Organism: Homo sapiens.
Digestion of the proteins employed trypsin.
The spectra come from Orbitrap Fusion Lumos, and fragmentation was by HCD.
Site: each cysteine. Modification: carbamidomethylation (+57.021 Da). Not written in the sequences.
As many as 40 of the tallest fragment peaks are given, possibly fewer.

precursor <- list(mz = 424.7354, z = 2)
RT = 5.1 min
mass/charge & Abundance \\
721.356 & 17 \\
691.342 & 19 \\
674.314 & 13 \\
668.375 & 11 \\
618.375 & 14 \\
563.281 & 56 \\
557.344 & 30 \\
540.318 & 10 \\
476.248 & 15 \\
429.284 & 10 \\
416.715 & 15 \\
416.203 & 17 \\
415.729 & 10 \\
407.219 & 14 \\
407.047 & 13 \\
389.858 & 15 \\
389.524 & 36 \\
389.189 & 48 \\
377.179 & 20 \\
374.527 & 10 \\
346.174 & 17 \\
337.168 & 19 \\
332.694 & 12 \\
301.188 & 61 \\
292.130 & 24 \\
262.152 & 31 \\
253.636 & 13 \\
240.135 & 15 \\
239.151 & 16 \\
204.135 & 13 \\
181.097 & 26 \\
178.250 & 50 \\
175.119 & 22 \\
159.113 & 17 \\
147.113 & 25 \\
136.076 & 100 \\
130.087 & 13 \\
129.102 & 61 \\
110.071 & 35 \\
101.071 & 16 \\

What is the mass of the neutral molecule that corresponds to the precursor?
The m/z less the proton mass (1.00728), all multiplied by 2, is 847.456 Da.

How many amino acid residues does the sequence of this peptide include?
The peptide is 7 residues long.

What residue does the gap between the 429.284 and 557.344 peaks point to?
The gap is 128.060, which matches glutamine (Q), residue mass 128.059.

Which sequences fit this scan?
YQQKPGK [near certain, 99%]

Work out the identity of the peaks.
imm(Q) 101.07
y1-H2O 129.10
y1-NH3 130.09
imm(Y) 136.08
y1 147.11
y2 204.14
b2 292.13
y3 301.19
precursor-H2O^2 415.73
y4 429.28
y5-NH3 540.32
y5 557.34
y6-NH3 668.38

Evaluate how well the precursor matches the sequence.
The calculated m/z equals 424.7349; accordingly, the error equals +1.2 ppm.

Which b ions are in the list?
b2.